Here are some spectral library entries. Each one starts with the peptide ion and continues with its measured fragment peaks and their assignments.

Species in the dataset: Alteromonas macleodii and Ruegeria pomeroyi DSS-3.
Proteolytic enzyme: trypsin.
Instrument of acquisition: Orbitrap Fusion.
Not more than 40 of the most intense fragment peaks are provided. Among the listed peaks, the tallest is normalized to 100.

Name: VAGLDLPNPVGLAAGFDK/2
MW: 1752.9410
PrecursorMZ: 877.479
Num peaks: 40
157.133 9 int. LA-CO
169.134 7 int. PV-CO
171.113 24 b(2)
175.120 7
185.129 8 int. LA
197.129 8 int. PV
201.123 7 int. LD-CO
212.103 20 int. PN
228.135 31 b(3)
229.118 13 int. LD
242.151 9 int. AGL
246.156 13
262.140 7 y(2)
286.140 26 int. GLD
296.198 8
313.223 13
357.177 34 int. AGLD
399.226 7 int. GLDL
408.222 7 int. PNPV
410.242 10
411.227 11
438.228 9
442.268 11
456.247 27 b(5)
466.232 16 y(4)
470.259 14
524.307 9
537.267 16 y(5)
541.335 11
608.304 25 y(6)
720.404 8
778.410 28 y(8)
823.409 8
974.530 45 y(10)
1088.575 12 y(11)
1152.567 12
1185.628 100 y(12)
1298.726 9
1299.704 7
1413.736 11 y(14)
Reliability: 99%